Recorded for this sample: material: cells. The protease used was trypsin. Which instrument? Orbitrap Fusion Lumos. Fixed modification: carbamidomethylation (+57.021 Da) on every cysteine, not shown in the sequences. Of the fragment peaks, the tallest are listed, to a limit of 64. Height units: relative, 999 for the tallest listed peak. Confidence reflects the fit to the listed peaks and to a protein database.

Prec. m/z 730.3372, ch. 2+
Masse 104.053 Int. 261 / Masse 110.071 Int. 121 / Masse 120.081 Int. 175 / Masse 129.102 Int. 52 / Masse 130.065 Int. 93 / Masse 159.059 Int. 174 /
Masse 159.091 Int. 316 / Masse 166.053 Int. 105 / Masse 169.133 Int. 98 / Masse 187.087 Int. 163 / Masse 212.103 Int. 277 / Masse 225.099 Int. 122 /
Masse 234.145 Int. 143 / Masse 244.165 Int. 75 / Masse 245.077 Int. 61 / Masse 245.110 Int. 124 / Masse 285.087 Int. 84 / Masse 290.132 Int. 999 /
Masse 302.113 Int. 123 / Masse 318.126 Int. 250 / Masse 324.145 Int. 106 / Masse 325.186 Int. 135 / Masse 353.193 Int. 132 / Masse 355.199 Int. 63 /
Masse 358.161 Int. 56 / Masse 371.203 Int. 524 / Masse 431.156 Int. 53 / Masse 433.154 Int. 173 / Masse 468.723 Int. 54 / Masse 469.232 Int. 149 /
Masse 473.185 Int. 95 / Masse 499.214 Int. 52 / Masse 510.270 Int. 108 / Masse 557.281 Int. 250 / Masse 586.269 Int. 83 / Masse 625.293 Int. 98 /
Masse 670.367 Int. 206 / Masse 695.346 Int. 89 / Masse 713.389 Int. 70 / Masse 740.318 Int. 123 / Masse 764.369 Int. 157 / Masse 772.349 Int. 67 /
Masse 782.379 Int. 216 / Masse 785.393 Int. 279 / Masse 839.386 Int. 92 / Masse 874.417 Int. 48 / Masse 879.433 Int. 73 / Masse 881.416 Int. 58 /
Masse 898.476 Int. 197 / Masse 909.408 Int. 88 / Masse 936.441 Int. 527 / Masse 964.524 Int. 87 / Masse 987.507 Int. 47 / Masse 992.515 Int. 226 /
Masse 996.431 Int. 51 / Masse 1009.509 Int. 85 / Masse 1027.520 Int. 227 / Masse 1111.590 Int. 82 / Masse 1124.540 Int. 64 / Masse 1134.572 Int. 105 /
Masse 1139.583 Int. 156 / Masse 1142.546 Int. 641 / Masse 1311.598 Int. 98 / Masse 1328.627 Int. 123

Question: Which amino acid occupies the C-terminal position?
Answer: Lysine, K.

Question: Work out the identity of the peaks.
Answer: {"y2": 234.15, "y3": 371.20, "y4": 557.28, "y5": 670.37, "y6": 785.39, "y7": 898.48, "y8": 1027.52, "y9": 1142.55, "y10": 1328.63, "b2": 318.13, "b3": 433.15, "y1-H2O": 129.10, "y3-H2O": 353.19, "y8-H2O": 1009.51, "y9-H2O": 1124.54, "y10-NH3": 1311.60, "a2": 290.13, "internal HS": 225.10, "internal DE": 245.08, "internal WD": 302.11, "internal WH": 324.15, "internal DEL": 358.16, "internal WDE": 431.16, "internal DELD": 473.19, "imm M": 104.05, "imm H": 110.07, "imm W": 159.09}

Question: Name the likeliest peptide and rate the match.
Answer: MWDELDLWHSK, 99%